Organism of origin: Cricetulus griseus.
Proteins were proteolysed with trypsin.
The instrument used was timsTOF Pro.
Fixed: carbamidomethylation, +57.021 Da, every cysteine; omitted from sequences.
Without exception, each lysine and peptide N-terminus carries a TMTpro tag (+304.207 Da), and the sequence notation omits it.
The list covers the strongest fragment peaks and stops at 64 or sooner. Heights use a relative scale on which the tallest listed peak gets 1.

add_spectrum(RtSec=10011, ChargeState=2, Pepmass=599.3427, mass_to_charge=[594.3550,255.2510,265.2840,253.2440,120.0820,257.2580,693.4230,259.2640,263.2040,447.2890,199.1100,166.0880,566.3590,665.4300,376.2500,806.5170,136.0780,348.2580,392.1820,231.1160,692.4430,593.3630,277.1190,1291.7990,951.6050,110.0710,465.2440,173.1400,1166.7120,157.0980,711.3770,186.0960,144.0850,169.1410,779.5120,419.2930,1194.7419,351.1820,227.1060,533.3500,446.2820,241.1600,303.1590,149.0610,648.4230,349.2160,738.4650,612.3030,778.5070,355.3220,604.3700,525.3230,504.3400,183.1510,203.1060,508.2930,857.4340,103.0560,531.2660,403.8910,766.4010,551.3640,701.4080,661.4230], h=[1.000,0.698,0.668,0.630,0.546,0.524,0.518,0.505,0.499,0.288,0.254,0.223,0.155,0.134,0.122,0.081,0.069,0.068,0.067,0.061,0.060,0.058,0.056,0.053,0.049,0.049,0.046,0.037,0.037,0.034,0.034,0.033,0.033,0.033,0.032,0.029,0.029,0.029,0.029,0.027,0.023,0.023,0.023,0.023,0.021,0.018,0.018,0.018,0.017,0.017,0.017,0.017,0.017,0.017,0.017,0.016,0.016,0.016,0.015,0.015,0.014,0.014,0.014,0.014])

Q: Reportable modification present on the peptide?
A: No reportable modification.

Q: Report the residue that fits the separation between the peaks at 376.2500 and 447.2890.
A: A gap of 71.0390 fits alanine (A), residue mass 71.0371.

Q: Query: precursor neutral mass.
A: First m/z − 1.00728, then × 2: 1196.671 Da.

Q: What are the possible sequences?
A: AAFVLPEF
Estimated probability: 98%

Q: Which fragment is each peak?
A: Imm-F 120.08 | y1 166.09 | y2-18 277.12 | a1 348.26 | b1 376.25 | y3 392.18 | a2 419.29 | b2 447.29 | a3 566.36 | b3 594.36 | a4 665.43 | b4 693.42 | b5 806.52